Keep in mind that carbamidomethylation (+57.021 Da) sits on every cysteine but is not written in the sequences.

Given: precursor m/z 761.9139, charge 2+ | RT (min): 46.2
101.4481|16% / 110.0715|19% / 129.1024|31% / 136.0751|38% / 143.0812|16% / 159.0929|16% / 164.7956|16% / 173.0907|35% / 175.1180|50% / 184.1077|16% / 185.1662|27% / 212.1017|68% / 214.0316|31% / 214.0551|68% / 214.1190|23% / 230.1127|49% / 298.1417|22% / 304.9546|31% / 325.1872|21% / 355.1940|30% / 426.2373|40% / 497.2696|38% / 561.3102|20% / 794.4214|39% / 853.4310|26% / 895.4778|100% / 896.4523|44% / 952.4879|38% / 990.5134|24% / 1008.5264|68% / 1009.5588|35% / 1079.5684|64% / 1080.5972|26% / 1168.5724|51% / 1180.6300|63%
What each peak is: 175.1180 -> y1, 794.4214 -> y7, 895.4778 -> y8, 1079.5684 -> y10, 1180.6300 -> y11, 143.0812 -> b2, 230.1127 -> b3, 212.1017 -> b3-H2O, 325.1872 -> b4-H2O, 426.2373 -> b5-H2O, 497.2696 -> b6-H2O, 173.0907 -> internal TA, 136.0751 -> Y immonium
What it could be: {"AASLTAITSANYIAR": "confident"}
Mass error: -1.2 ppm | Explained intensity: 48% | Bond coverage: 7 of 14 | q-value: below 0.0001 | Precursor neutral mass: 1521.813 Da

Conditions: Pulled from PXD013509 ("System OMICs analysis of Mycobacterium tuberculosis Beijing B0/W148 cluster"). organism=Mycobacterium tuberculosis. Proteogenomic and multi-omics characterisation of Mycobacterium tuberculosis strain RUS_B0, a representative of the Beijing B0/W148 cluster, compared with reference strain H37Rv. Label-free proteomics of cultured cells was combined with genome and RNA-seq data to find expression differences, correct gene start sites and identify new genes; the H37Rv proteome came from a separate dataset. Recorded for this sample: material: cells; medium: Middlebrook 7H9 with OADC; extract: whole-cell lysate, in-gel trypsin digest. Proteolysis: trypsin. Mass spectrometer: Q Exactive.